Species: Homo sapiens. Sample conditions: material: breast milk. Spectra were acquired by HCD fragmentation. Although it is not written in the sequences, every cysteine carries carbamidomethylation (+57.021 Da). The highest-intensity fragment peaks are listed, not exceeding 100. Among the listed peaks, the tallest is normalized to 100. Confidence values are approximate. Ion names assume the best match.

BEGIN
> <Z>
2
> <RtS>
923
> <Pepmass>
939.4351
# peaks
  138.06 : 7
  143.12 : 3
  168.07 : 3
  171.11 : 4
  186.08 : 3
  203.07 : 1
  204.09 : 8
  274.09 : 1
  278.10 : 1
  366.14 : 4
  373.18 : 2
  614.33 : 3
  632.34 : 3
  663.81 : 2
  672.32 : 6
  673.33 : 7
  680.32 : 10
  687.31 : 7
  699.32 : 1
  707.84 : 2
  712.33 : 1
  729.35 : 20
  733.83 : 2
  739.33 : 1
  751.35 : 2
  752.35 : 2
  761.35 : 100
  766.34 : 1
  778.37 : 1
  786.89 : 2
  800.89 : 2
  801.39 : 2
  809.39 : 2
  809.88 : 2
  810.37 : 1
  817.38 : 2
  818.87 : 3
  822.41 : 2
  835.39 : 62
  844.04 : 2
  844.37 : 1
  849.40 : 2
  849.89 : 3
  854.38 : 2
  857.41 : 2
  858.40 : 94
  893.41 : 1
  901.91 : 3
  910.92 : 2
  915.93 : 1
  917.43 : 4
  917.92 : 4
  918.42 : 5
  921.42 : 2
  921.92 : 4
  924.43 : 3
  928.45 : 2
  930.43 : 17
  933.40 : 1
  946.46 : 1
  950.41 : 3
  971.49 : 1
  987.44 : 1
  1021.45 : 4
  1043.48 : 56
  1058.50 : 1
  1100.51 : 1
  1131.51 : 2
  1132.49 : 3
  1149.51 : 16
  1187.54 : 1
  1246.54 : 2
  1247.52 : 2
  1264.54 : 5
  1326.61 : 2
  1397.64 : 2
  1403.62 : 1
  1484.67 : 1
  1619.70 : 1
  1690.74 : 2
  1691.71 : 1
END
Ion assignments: 143.12: a2 | 171.11: b2 | 203.07: internal-DS | 278.10: y3 | 373.18: internal-DTR | 614.33: b6 | 663.81: b13-NH3++ | 672.32: b13++ | 673.33: y7-H2O | 699.32: b14-NH3++ | 707.84: b14++ | 712.33: b7-NH3 | 729.35: b7 | 751.35: b15++ | 752.35: y15-H2O++ | 761.35: y15++ | 778.37: y8 | 800.89: b16++ | 801.39: b16++ 13C | 817.38: y9-H2O | 818.87: y16++ | 835.39: y9 | 849.40: b17-H2O++ | 849.89: b17-NH3++ | 854.38: y17++ | 857.41: b8 | 858.40: b17++ | 893.41: b18-NH3++ | 901.91: b18++ | 928.45: b9 | 930.43: prec-H2O++ | 933.40: y10-NH3 | 950.41: y10 | 1021.45: y11 | 1043.48: b10 | 1100.51: b11 | 1131.51: y12-H2O | 1132.49: y12-NH3 | 1149.51: y12 | 1187.54: b12 | 1246.54: y13-H2O | 1247.52: y13-NH3 | 1264.54: y13 | 1326.61: b13-NH3 | 1397.64: b14-NH3 | 1403.62: y14-NH3 | 1484.67: b15-NH3 | 1619.70: y16-NH3 | 1690.74: y17-NH3
Candidates:
* AVADTRDQADGSRASVDSG (secure, 99%)
Molecular formula: C72H120N26O33; Calculated mass: 1876.8511 Da; Intensity explained: 83%; Backbone bonds with an ion: 16 of 18; Protein: Polymeric immunoglobulin receptor (PIGR, P01833); Position in protein: 610-628; Protein's organism: Homo sapiens